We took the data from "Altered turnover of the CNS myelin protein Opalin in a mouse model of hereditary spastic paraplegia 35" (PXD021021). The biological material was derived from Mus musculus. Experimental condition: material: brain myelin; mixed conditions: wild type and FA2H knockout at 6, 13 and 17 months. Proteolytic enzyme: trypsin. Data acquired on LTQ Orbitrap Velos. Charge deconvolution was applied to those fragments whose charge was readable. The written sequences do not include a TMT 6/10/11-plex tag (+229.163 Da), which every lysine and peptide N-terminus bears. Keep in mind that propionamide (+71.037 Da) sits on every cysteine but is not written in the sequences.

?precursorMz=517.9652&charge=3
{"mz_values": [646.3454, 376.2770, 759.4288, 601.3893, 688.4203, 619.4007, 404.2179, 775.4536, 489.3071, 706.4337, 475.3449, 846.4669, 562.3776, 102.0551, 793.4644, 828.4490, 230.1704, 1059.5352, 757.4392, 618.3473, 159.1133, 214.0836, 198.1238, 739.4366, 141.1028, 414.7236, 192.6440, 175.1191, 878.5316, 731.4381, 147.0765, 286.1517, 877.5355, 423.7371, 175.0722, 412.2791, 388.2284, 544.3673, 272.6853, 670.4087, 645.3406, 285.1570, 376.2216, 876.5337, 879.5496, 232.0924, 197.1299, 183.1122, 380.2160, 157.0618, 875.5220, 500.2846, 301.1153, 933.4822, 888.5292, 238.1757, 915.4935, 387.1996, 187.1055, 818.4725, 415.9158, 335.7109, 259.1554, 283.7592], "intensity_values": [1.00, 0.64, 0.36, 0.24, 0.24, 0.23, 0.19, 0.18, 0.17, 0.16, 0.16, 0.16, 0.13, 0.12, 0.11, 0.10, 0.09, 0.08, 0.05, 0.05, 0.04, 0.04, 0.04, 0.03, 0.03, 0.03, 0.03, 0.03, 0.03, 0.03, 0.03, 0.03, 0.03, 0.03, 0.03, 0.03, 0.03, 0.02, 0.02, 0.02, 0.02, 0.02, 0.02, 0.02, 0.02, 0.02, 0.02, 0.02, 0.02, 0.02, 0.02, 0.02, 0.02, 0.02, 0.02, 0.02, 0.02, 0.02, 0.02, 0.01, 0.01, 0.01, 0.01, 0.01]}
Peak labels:
646.3454  b3
376.2770  y1
759.4288  b4
601.3893  y4-H2O
688.4203  y5-H2O
619.4007  y4
404.2179  b1
775.4536  y6-H2O
489.3071  a2
706.4337  y5
475.3449  y2
846.4669  b5
562.3776  y3
102.0551  immonium E
793.4644  y6
828.4490  b5-H2O
230.1704  whole tag
1059.5352  b8-H2O
618.3473  a3
214.0836  SSG-H2O internal
731.4381  a4
147.0765  SS-CO internal
175.0722  SS internal
388.2284  y6-H2O(2+)
544.3673  y3-H2O
272.6853  y3-H2O(2+)
376.2216  a1
232.0924  SSG internal
157.0618  SS-H2O internal
238.1757  y2(2+)
818.4725  a5
Candidates, best first:
1. CIELSSGSVK, probability 0.99
Modifications: only the fixed ones; Chemical formula: C61[13C]8H120N14[15N]2O21S; Precursor error: -0.4 ppm; Matched intensity: 85%; Bond coverage: 8 of 9; From protein: Sodium/potassium-transporting ATPase subunit alpha-3 (Atp1a3, Q6PIC6); Position in protein: 449-458; Measured neutral mass: 1550.874 Da; Residues the ladder does not order: I2-E3